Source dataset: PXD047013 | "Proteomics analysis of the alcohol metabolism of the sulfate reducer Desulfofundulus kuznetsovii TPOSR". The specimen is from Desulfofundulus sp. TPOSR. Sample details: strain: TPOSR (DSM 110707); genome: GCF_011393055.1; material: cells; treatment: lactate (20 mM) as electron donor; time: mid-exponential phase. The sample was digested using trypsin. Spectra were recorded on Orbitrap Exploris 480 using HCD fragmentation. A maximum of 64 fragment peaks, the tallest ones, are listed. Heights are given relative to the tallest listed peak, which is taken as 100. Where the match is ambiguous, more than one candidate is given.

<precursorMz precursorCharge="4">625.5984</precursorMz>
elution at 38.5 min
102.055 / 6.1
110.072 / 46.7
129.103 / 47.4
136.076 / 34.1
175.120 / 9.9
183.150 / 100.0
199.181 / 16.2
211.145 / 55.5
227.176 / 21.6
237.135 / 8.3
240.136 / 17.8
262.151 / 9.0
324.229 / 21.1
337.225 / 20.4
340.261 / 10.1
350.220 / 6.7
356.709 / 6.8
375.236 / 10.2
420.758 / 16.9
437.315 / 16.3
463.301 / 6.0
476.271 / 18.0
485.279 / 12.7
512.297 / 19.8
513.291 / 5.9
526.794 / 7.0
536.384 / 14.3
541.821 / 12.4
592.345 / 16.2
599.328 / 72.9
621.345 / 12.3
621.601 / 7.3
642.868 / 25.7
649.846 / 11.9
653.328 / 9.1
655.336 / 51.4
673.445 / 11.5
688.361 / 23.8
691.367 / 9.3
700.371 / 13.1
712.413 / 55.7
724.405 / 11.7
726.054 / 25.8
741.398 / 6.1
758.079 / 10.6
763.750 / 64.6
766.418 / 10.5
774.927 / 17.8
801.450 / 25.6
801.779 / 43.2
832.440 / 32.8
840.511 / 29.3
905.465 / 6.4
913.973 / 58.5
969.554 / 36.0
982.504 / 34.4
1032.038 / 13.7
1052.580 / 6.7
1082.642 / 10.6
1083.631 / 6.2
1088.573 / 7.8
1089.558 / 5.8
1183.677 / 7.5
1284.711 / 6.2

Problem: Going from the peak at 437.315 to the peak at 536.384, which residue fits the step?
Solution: Gap of 99.069 observed, consistent with residue mass 99.068 for valine (V).

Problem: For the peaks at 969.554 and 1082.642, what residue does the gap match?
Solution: Delta = 113.088; match: leucine or isoleucine (L/I) (residue mass 113.084).

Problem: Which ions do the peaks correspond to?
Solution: 183.15 a2, 599.33 y5, 763.75 y19(3+), 913.97 y15(2+), 712.41 y6, 211.15 b2, 655.34 y16(3+), 110.07 H immonium, 801.78 y20(3+)+i, 969.55 y8, 982.50 y16(2+), 136.08 Y immonium, 832.44 y14(2+), 840.51 y7, 726.05 y18(3+), 642.87 y11(2+), 801.45 y20(3+), 688.36 y17(3+), 227.18 internal LI, 324.23 b3, 337.23 b6(2+), 512.30 y4, 476.27 b8(2+), 774.93 y13(2+), 420.76 y7(2+), 437.32 b4, 592.35 y10(2+), 199.18 internal LI-28, 536.38 b5, 1032.04 y17(2+), 700.37 b12-18(2+), 485.28 y8(2+), 541.82 y9(2+), 621.35 precursor-17(4+), 649.85 b11-18(2+), 724.41 y12(2+), 673.45 b6, 1082.64 y9, 766.42 y13-17(2+), 375.24 y3, 340.26 internal LIL, 175.12 y1, 262.15 y2, 237.14 internal VH, 1088.57 y18(2+), 1183.68 y10, 621.60 precursor-17(4+)+i, 526.79 b9(2+), 356.71 y6(2+), 350.22 internal LVH, 1052.58 b9, 905.47 y15-17(2+), 102.06 E immonium, 463.30 internal ILVH

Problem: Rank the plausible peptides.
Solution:
1. PLILVHYDTYTTIEKISHLSR	99%